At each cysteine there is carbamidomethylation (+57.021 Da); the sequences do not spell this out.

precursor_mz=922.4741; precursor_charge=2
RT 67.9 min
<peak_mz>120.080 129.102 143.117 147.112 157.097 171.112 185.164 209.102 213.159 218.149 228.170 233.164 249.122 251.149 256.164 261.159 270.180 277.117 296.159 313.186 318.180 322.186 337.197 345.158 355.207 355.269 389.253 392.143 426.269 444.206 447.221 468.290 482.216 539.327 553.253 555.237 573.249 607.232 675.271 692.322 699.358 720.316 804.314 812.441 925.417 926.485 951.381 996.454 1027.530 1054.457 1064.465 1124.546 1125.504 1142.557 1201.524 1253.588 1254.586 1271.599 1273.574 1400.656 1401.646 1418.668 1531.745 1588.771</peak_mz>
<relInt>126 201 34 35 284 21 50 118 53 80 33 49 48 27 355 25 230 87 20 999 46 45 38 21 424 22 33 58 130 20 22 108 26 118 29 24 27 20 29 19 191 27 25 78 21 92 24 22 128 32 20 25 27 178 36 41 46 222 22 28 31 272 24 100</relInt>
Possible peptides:
1. (carb)-LVGLFEDTNLCAIHAK (99%)
Modifications: carbamylation on the N-terminus; Formula: C81H130N22O25S; Error: +2.1 ppm; Matched intensity: 90%
What each peak is: y1 (147.112), y2 (218.149), y3 (355.207), y4 (468.290), y5 (539.327), y6 (699.358), y7 (812.441), y8 (926.485), y9 (1027.530), y10 (1142.557), y11 (1271.599), y12 (1418.668), y13 (1531.745), y14 (1588.771), b1 (157.097), b2 (256.164), b3 (313.186), b4 (426.269), y3-H2O (337.197), y10-H2O (1124.546), y11-H2O (1253.588), y12-H2O (1400.656), y12-NH3 (1401.646), a1 (129.102), a2 (228.170), internal GL-CO (143.117), internal GL (171.112), internal HA (209.102), internal LF-CO (233.164), internal FE-CO (249.122), internal IH (251.149), internal LF (261.159), internal VGL (270.180), internal FE (277.117), internal GLF (318.180), internal AIH (322.186), internal LCA (345.158), internal FED (392.143), internal DTNL (444.206), internal GLFE (447.221), internal CAIH (482.216), imm(F) (120.080), y11-H2O isotope (1254.586)

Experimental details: The sample was prepared from Homo sapiens. Sample details: clinical group: histologically normal; time: fetal; material: testis; extract: basic reversed-phase peptide fractionation; method: basic reversed-phase fractionation, LTQ Orbitrap Elite; fraction: 17. How were the ions fragmented? By HCD.